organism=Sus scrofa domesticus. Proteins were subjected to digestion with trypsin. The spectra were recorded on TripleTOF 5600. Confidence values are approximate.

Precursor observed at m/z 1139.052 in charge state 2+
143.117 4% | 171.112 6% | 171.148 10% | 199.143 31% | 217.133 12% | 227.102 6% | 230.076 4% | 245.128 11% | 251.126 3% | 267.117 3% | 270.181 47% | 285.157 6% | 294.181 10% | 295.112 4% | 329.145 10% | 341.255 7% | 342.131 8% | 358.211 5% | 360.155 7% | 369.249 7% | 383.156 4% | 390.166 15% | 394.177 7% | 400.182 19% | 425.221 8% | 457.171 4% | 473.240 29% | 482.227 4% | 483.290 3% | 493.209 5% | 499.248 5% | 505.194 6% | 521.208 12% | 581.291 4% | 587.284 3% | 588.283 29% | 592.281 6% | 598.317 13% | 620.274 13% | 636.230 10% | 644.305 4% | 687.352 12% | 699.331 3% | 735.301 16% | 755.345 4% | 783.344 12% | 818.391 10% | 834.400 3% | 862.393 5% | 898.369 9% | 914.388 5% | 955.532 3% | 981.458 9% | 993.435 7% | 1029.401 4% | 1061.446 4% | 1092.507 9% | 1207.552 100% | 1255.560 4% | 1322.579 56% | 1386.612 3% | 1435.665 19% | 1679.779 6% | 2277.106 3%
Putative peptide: VVAVNDPFIDPEYMVYMFK [99%]
Calculated mass: 2276.0898 Da
Share of listed intensity explained: 82%
Order not fixed by the main ion series: P7-F8, P11-E12, F18-K19
Annotation: y2 = 294.18 | y3 = 425.22 | y4 = 588.28 | y5 = 687.35 | y6 = 818.39 | y7 = 981.46 | y9 = 1207.55 | y10 = 1322.58 | y11 = 1435.67 | y13 = 1679.78 | b2 = 199.14 | b3 = 270.18 | b4 = 369.25 | b5 = 483.29 | b6 = 598.32 | b9 = 955.53 | b6-NH3 = 581.29 | a2 = 171.15 | a4 = 341.26 | precursor = 2277.11 | internal VA-CO = 143.12 | internal VA = 171.11 | internal PF-CO = 217.13 | internal PE = 227.10 | internal ND = 230.08 | internal PF = 245.13 | internal YM-CO = 267.12 | internal AVN = 285.16 | internal YM = 295.11 | internal VND = 329.15 | internal DPE = 342.13 | internal PFI = 358.21 | internal DPF = 360.16 | internal PEY = 390.17 | internal YMV = 394.18 | internal AVND = 400.18 | internal DPFI = 473.24 | internal DPEY = 505.19 | internal PEYM = 521.21 | internal PEYMV = 620.27 | internal PFIDPE = 699.33